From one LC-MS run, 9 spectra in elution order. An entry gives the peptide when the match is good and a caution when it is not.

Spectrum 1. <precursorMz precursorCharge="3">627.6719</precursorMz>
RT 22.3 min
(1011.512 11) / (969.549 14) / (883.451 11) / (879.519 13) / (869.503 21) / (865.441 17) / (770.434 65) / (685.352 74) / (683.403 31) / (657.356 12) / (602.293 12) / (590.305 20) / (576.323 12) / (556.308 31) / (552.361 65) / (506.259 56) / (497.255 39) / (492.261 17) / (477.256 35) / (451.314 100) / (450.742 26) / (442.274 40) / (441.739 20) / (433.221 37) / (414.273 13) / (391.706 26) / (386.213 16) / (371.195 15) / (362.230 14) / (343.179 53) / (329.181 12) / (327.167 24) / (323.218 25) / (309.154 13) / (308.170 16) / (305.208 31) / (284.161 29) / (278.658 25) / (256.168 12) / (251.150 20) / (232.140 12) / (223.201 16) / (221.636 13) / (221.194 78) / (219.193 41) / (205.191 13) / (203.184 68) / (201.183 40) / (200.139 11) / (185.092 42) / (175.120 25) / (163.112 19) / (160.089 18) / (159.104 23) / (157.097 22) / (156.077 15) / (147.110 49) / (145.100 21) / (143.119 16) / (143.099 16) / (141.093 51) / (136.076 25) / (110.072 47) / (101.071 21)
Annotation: 451.314 [y1] | 552.361 [y2] | 770.434 [y4] | 683.403 [y3] | 305.208 [intact tag] | 136.076 [Y immonium] | 362.230 [b1]
Proposed peptides:
1. [+304.2054]-GINFYPDSMTK[+304.2054] (40%)

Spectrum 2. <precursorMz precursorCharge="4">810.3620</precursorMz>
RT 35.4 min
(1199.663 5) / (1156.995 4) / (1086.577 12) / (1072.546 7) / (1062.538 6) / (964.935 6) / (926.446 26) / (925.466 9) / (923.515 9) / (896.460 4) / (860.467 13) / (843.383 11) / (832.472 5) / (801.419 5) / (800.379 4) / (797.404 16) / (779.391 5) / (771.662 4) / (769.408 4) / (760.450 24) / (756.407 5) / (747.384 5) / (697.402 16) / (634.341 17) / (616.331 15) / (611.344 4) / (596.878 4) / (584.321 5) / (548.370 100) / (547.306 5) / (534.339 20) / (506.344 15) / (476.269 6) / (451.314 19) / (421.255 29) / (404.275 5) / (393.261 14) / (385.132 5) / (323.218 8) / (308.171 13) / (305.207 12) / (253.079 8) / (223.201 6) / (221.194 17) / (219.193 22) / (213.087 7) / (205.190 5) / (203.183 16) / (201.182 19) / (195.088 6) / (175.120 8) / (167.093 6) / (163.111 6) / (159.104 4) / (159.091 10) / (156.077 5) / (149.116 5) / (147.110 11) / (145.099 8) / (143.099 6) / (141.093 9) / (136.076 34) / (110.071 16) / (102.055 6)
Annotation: 136.076 [Y immonium] | 926.446 [b6] | 451.314 [y1] | 634.341 [b4] | 110.071 [H immonium] | 797.404 [b5] | 616.331 [b4-18] | 843.383 [y12^2] | 159.091 [W immonium] | 925.466 [y6] | 476.269 [b2] | 102.055 [E immonium] | 964.935 [y14^2] | 547.306 [b3] | 385.132 [int(PDGD)] | 779.391 [b5-18] | 611.344 [y2] | 771.662 [y18^3] | 1156.995 [y18^2] | 769.408 [a5]
Proposed peptides:
1. [+304.2054]-GNASYEPDGDGWSFTC[+57.0215]QHGAGEC[+57.0215]K[+304.2054] (90%)
Calculated mass: 3237.4341 Da
Precursor mass error: -4.7 ppm
Protein match: Gamma-interferon-inducible lysosomal thiol reductase (GILT, E5L4Q1)
Location: 63-86

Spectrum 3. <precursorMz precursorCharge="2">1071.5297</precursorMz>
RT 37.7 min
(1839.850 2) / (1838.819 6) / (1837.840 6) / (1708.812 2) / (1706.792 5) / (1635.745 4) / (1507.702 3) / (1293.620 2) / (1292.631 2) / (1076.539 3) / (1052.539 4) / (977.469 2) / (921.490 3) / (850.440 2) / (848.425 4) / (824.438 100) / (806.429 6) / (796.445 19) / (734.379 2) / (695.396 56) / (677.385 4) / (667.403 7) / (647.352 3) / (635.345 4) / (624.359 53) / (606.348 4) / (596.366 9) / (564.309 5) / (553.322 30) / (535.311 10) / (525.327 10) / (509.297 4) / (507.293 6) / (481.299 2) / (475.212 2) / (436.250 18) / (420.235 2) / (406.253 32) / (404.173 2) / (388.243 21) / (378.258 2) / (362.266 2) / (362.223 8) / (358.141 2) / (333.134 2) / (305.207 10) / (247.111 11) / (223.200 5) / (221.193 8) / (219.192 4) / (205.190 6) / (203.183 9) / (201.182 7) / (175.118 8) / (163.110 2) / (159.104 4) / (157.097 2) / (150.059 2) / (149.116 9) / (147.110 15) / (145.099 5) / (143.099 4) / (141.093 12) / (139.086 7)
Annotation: 436.250 [b1] | 175.118 [y1] | 507.293 [b2] | 1706.792 [y16] | 564.309 [b3] | 635.345 [b4] | 1635.745 [y15] | 848.425 [y7] | 647.352 [y5] | 1507.702 [y13] | 1076.539 [y9] | 977.469 [y8] | 734.379 [y6] | 1292.631 [y11] | 850.440 [b6]
Proposed peptides:
1. [+304.2054]-MAGASQSEVENSPFVER (90%)
Calculated mass: 2141.0366 Da
Precursor mass error: +3.9 ppm

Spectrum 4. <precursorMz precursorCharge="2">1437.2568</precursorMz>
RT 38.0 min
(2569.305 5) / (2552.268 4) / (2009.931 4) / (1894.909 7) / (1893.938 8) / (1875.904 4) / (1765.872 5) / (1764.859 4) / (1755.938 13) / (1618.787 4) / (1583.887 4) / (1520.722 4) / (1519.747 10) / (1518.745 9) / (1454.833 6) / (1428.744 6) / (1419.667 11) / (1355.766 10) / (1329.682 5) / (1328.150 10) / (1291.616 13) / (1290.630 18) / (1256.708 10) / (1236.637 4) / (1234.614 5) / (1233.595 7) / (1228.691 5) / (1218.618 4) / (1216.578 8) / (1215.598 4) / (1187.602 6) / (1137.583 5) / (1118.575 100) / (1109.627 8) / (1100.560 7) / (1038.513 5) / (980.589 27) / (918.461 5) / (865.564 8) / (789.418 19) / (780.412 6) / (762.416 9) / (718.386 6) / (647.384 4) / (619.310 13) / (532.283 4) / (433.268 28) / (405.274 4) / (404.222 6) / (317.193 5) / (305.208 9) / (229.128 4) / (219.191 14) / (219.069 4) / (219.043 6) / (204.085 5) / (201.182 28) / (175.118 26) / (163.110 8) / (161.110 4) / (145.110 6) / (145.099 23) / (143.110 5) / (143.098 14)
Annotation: 1118.575 [y11] | 433.268 [b1] | 980.589 [b3] | 175.118 [y1] | 789.418 [y8] | 1290.630 [y13] | 1755.938 [b10] | 619.310 [y6] | 1419.667 [y14] | 1355.766 [b6] | 1256.708 [b5] | 1519.747 [y15 iso1] | 1518.745 [y15] | 1109.627 [b4] | 1893.938 [y18] | 1216.578 [y12-17] | 865.564 [b2] | 1100.560 [y11-18] | 1233.595 [y12] | 718.386 [y7] | 404.222 [y4] | 1454.833 [b7] | 1428.744 [precursor-17^2] | 918.461 [y9] | 1765.872 [y17 iso1] | 317.193 [y3] | 1583.887 [b8] | 405.274 [a1] | 1764.859 [y17] | 229.128 [y2-17] | 532.283 [y5] | 1875.904 [y18-18] | 1215.598 [y12-18]
Proposed peptides:
1. [+304.2054]-QK[+304.2054]DEFVVEGN[+0.9840]SIEAVSQSAAR (99%)
Calculated mass: 2872.5028 Da
Precursor mass error: -1.3 ppm
Protein match: Large ribosomal subunit protein uL6 (C7M84_012388, A0A3R7M1R2)
Location: 141-161

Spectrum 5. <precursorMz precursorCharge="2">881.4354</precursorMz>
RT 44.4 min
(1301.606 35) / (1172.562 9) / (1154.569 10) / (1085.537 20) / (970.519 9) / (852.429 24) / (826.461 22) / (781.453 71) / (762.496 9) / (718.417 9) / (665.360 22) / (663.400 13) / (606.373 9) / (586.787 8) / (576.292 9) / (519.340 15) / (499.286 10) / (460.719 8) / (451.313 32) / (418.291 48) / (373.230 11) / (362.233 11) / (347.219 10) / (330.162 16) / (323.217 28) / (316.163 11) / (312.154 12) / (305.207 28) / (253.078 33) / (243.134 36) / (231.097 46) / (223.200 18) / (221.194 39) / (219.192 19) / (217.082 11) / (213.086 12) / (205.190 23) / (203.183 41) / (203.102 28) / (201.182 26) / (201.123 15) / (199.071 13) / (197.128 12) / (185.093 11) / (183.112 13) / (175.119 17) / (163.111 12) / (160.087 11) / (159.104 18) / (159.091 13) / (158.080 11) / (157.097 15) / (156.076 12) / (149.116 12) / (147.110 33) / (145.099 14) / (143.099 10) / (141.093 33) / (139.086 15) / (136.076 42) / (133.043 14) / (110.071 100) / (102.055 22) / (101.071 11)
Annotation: 418.291 [b1] | 136.076 [Y immonium] | 243.134 [y2-18] | 1301.606 [b10] | 826.461 [b5] | 102.055 [E immonium] | 1085.537 [b8] | 330.162 [int(EVT)] | 519.340 [b2] | 663.400 [b4] | 312.154 [int(EVT-18)] | 1154.569 [b9-18] | 1172.562 [b9] | 970.519 [b7] | 606.373 [b3]
Proposed peptides:
1. [+304.2054]-LTSGYGSDSEVTEL (99%)
Calculated mass: 1760.8623 Da
Precursor mass error: -3.4 ppm
Protein match: Carboxypeptidase A2-like (C7M84_015306, A0A423U9K3)
Location: 222-235

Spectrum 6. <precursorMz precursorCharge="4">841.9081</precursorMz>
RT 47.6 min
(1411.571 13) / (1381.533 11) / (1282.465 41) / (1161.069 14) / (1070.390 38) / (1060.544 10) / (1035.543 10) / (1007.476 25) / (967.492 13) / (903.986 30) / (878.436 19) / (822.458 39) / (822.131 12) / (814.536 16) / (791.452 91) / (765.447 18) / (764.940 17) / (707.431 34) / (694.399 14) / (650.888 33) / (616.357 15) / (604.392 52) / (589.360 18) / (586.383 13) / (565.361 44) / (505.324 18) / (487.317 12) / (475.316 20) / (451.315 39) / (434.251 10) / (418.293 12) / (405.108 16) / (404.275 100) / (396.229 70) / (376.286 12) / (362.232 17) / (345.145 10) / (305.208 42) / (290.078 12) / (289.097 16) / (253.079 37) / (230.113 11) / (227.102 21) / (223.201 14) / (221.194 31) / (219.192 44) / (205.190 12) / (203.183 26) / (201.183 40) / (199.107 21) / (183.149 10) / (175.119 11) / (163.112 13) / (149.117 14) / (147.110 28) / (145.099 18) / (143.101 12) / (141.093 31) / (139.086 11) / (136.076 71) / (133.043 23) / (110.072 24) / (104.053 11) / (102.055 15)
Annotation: 136.076 [Y immonium] | 822.458 [y11^2] | 451.315 [y1] | 707.431 [y9^2] | 650.888 [y8^2] | 903.986 [y12^2] | 1007.476 [b6] | 133.043 [C(cam) immonium] | 475.316 [b2] | 878.436 [b5] | 589.360 [b3] | 765.447 [y10^2 iso1] | 362.232 [b1] | 764.940 [y10^2] | 405.108 [int(C[+57.0215]ED)] | 102.055 [E immonium] | 1411.571 [b9]
Proposed peptides:
1. [+304.2054]-GLNC[+57.0215]EEC[+57.0215]EDFYN[+0.9840]DLPWRPAIEK[+304.2054] (95%)
Calculated mass: 3363.6001 Da
Precursor mass error: +0.9 ppm
Protein match: Laminin subunit beta-1 (C7M84_007646, A0A423TBN1)
Location: 236-257

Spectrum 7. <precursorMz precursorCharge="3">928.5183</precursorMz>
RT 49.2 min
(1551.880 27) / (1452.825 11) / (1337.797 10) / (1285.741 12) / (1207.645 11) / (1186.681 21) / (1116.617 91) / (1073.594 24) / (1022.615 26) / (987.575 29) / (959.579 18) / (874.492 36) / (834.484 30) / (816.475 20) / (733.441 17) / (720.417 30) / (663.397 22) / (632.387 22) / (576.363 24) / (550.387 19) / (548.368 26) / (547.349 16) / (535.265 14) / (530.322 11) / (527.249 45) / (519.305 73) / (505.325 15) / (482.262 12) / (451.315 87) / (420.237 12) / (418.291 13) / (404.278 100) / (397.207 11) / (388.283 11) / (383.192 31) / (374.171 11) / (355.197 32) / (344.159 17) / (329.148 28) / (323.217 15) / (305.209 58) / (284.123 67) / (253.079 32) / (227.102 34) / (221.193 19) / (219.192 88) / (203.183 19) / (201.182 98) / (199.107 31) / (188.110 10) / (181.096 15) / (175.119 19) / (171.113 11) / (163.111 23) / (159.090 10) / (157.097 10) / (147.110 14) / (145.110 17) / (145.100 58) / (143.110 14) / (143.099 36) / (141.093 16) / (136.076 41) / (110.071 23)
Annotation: 404.278 [b1] | 1116.617 [b9] | 284.123 [int(PEG)] | 305.209 [intact tag] | 527.249 [y4] | 136.076 [Y immonium] | 874.492 [b7] | 383.192 [int(PEGV)] | 720.417 [b5] | 987.575 [b8] | 329.148 [y2] | 548.368 [a3] | 576.363 [b3] | 1073.594 [y6] | 663.397 [b4] | 1186.681 [y7] | 959.579 [a8] | 505.325 [b2] | 1285.741 [y8] | 482.262 [int(PEGVV)] | 397.207 [int(PGLE)]
Proposed peptides:
1. [+304.2054]-VTASGPGLEPEGVVINK[+304.2054]PTYF (99%)
Calculated mass: 2782.5367 Da
Precursor mass error: -1.3 ppm
Protein match: Putative filamin-A isoform X3 (C7M84_021887, A0A423U897)
Location: 237-257

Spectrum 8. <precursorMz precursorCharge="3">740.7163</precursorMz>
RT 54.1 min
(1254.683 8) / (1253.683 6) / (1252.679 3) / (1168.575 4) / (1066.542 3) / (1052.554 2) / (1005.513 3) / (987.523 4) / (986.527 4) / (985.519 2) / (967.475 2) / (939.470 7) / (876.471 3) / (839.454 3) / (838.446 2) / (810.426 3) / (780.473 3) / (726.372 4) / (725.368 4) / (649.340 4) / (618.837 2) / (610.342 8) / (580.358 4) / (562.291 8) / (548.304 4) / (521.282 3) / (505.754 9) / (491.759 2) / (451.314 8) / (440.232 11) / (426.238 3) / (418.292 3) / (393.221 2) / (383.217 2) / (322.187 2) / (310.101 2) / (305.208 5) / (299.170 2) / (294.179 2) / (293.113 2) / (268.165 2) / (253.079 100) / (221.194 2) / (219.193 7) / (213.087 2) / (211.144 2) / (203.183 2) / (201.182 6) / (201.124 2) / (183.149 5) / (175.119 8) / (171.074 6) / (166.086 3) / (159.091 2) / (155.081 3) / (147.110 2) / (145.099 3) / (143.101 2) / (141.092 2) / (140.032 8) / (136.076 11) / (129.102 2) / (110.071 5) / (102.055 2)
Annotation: 136.076 [Y immonium] | 175.119 [y1] | 939.470 [b5] | 1168.575 [y9] | 649.340 [y5] | 876.471 [y7] | 810.426 [b4] | 521.282 [y4] | 1005.513 [y8] | 1052.554 [b6] | 102.055 [E immonium] | 322.187 [y2] | 393.221 [y3]
Proposed peptides:
1. K[+304.2054]DFDEIYENIQQAFR (95%)
Calculated mass: 2219.1166 Da
Precursor mass error: +4.7 ppm
Protein match: H(+)-transporting two-sector ATPase (C7M84_024581, A0A3R7MHZ7)
Location: 566-580

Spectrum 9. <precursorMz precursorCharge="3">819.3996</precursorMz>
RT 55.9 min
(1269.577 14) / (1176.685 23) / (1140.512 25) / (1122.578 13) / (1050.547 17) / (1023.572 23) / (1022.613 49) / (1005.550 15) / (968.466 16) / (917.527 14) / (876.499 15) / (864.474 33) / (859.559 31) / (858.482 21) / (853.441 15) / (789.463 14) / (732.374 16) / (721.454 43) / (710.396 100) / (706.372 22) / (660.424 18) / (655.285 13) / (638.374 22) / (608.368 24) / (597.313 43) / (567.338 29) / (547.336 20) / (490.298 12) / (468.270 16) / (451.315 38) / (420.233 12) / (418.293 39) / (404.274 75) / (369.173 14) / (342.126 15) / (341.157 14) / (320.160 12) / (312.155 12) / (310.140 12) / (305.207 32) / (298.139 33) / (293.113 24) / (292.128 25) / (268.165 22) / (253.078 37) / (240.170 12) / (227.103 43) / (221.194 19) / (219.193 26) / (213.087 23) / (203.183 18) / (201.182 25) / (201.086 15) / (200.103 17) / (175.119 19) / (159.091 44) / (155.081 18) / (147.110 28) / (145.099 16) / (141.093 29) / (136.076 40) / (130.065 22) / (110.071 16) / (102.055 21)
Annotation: 710.396 [b3] | 159.091 [W immonium] | 597.313 [b2] | 136.076 [Y immonium] | 864.474 [b5] | 298.139 [int(PEA)] | 292.128 [y2-18] | 293.113 [y2-17] | 268.165 [int(LPG)] | 102.055 [E immonium] | 1050.547 [b6] | 468.270 [b1] | 342.126 [int(DPE)] | 341.157 [int(PGW)] | 369.173 [int(PEAA)] | 310.140 [y2]
Proposed peptides:
1. [+304.2054]-YELPGWAENVLSDPEAAQY (80%)

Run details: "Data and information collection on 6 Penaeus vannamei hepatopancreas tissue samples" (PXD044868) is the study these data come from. Derived from Penaeus vannamei. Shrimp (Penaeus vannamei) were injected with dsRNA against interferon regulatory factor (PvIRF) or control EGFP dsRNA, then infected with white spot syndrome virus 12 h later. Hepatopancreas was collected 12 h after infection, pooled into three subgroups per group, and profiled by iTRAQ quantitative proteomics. Recorded for this sample: material: hepatopancreas; treatment: white spot syndrome virus infection; time: 12 h post infection. Proteins were subjected to digestion with trypsin. Acquisition instrument: Q Exactive HF.